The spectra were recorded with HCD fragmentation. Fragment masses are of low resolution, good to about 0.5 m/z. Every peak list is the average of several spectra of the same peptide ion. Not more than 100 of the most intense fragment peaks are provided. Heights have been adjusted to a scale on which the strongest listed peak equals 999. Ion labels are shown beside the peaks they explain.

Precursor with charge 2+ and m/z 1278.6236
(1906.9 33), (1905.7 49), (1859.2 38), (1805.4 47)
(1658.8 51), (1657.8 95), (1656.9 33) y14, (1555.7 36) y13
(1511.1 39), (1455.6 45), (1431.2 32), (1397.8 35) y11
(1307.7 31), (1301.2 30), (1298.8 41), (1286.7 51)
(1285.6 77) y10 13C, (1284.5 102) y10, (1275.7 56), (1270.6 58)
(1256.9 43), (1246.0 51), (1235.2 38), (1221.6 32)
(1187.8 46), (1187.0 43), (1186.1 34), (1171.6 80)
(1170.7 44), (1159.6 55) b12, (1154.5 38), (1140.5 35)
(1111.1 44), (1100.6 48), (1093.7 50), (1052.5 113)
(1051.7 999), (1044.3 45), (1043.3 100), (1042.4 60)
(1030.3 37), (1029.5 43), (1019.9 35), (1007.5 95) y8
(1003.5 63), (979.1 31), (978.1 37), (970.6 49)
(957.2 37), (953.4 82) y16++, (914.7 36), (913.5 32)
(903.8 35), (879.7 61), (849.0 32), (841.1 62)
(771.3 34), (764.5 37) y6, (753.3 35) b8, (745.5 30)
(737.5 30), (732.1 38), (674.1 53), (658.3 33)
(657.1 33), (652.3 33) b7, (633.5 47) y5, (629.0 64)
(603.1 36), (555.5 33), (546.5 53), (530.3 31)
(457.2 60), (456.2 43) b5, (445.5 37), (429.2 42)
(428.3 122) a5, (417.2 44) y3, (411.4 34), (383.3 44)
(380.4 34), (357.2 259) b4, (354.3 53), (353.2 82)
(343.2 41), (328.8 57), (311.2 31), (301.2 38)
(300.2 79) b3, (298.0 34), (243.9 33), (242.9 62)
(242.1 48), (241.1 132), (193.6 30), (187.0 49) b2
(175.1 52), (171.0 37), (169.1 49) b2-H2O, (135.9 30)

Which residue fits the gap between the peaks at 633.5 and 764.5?
The observed gap, 131.0, agrees with the residue mass of methionine (M), 131.0.

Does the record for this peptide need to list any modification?
No, none to report.

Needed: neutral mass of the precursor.
The m/z less the proton mass (1.00728), all multiplied by 2, is 2555.233 Da.

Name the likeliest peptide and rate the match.
  GELGVPVTFTTGLNYENMSENRK | near certain

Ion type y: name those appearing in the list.
y3, y5, y6, y8, y10, y11, y13, y14 and y16.

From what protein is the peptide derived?
Pyrroloquinoline quinone transporter (pqqU, P76115), residues 344 to 366.

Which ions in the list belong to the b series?
b2, b3, b4, b5, b7, b8 and b12.

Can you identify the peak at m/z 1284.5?
The peak at m/z 1284.5 is y10: the last 10 residues (NYENMSENRK), charge 1+.